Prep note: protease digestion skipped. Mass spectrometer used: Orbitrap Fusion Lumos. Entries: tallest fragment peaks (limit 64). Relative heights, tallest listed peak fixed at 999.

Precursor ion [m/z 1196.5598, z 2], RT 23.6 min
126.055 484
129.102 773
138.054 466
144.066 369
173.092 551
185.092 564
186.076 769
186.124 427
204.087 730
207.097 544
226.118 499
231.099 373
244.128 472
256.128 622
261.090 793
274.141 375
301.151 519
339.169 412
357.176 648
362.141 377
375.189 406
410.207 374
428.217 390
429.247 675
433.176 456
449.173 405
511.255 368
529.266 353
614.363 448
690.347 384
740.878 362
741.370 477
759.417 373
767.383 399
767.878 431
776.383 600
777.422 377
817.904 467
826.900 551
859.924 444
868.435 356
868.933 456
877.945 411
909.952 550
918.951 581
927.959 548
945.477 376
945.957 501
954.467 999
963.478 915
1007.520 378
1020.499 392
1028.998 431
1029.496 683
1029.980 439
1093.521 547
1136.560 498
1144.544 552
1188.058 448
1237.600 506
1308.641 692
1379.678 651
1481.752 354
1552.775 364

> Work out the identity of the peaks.
173.092 [int(TA)], 186.124 [b2], 207.097 [y2], 231.099 [int(TE)], 244.128 [int(KD)], 256.128 [int(TAT-18)], 261.090 [int(ME)], 274.141 [int(TAT)], 301.151 [b3], 362.141 [int(MET)], 375.189 [int(TATT)], 429.247 [b4], 433.176 [int(TAME)], 449.173 [y4-18], 614.363 [b6], 690.347 [b13^2], 740.878 [b14^2], 759.417 [b7-18], 767.383 [b15-18^2], 767.878 [b15-17^2], 776.383 [b15^2], 777.422 [b7], 817.904 [b16-18^2], 826.900 [b16^2], 868.435 [b17-18^2], 868.933 [b17-17^2], 918.951 [b18-18^2], 927.959 [b18^2], 954.467 [b19-18^2], 963.478 [b19^2], 1007.520 [b9], 1020.499 [b20-17^2], 1028.998 [b20^2], 1029.496 [b20^2 13C], 1093.521 [b21^2], 1136.560 [b10], 1188.058 [precursor-17^2], 1237.600 [b11], 1308.641 [b12], 1379.678 [b13]

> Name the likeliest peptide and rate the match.
GKDKGKYTEETAATATTTAMETS, confident, 99%

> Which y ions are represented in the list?
y2.